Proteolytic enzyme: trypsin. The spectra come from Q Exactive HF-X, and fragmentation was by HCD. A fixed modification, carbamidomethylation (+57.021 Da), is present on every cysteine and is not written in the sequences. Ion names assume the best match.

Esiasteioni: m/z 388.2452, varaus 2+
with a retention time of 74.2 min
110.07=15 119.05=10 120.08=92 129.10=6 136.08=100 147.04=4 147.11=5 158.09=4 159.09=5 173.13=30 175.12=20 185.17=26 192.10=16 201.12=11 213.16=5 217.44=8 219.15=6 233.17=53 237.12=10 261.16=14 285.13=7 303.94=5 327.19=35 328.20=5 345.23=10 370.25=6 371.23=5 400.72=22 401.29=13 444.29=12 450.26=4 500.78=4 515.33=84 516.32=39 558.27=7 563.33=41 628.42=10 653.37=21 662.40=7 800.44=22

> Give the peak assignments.
175.12 is y1, 345.23 is y3, 444.29 is y4, 515.33 is y5, 628.42 is y6, 261.16 is b2, 158.09 is y1-NH3, 328.20 is y3-NH3, 233.17 is a2, 120.08 is F immonium

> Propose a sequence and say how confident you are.
#1 FLAVLGR | confident